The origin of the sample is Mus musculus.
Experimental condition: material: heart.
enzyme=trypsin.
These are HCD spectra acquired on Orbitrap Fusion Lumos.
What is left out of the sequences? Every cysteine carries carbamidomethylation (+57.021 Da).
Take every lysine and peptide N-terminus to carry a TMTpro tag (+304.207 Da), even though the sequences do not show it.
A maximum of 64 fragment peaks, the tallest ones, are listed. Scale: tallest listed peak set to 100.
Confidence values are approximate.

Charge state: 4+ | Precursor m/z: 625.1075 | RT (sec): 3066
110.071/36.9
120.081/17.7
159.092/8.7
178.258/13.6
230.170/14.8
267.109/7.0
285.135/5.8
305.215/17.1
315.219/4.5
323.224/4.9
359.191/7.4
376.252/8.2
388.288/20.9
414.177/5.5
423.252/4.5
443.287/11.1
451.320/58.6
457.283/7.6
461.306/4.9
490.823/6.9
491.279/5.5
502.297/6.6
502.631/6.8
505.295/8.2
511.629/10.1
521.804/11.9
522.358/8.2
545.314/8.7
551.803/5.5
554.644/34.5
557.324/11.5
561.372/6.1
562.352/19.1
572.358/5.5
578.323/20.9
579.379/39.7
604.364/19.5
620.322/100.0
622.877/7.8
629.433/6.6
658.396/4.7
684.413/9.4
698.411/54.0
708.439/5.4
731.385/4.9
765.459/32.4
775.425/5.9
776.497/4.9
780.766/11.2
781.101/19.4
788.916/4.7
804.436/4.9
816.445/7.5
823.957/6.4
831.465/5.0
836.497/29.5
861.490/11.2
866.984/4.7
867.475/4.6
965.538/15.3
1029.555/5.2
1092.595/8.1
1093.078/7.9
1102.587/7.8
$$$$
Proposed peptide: AEDPVKFHEAWQK
Certainty: 0.99
Molecular formula: C97[13C]21H180N22[15N]6O30 | Calculated mass: 2496.3947 Da | Precursor mass error: +2.5 ppm | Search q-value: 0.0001 | Protein's organism: Mus musculus
Peak annotations: {"110.071": "immonium H", "120.081": "immonium F", "159.092": "immonium W", "267.109": "internal-HE", "285.135": "internal-FH", "305.215": "intact tag", "376.252": "b1", "414.177": "internal-FHE", "451.320": "y1", "505.295": "b2", "511.629": "b8 3+", "551.803": "y6 2+", "554.644": "b9 3+", "561.372": "y2-H2O", "562.352": "y2-NH3", "578.323": "b10 3+", "579.379": "y2", "620.322": "b3", "629.433": "internal-PVK", "698.411": "b7 2+", "765.459": "y3", "776.497": "internal-PVKF", "816.445": "b5", "831.465": "b9 2+", "836.497": "y4", "866.984": "b10 2+", "965.538": "y5"}